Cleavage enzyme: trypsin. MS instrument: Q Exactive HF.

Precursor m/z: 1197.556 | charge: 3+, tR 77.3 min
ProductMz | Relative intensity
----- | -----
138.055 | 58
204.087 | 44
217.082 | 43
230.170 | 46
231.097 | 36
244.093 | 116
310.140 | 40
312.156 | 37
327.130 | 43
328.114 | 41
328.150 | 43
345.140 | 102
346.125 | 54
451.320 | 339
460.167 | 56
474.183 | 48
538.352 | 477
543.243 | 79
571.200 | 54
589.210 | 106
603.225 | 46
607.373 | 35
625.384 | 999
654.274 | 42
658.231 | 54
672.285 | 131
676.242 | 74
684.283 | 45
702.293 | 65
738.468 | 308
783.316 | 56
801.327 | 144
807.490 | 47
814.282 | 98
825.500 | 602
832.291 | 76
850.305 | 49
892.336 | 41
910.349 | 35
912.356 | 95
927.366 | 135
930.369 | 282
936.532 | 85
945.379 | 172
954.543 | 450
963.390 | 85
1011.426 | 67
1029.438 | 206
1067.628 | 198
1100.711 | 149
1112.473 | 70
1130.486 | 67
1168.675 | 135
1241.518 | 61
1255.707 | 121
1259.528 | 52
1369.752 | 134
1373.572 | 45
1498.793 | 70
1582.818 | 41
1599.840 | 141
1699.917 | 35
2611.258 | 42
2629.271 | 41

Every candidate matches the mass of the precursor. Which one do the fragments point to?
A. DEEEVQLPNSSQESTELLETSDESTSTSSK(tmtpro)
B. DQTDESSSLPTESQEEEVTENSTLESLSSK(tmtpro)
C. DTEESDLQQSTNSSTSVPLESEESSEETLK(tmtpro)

Chosen: B (DQTDESSSLPTESQEEEVTENSTLESLSSK(tmtpro)). The matched b and y ions number 3 for A, 19 for B and 3 for C.

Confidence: near certain
Peak labels: 217.082 TD internal, 231.097 TE internal, 244.093 b2+, 310.140 PTE-H2O internal, 327.130 b3-H2O+, 328.114 b3-NH3+, 328.150 PTE internal, 345.140 b3+, 346.125 TDE internal, 451.320 y1+, 460.167 b4+, 474.183 QTDE internal, 538.352 y2+, 543.243 PTESQ internal, 571.200 b5-H2O+, 589.210 b5+, 607.373 y3-H2O+, 625.384 y3+, 658.231 b6-H2O+, 672.285 PTESQE internal, 676.242 b6+, 738.468 y4+, 807.490 y5-H2O+, 825.500 y5+, 832.291 b8-H2O+, 850.305 b8+, 936.532 y6-H2O+, 945.379 b9-H2O+, 954.543 y6+, 963.390 b9+, 1067.628 y7+, 1168.675 y8+, 1255.707 y9+, 1369.752 y10+, 1498.793 y11+, 1582.818 y12-NH3+, 1599.840 y12+, 2611.258 y21-NH3+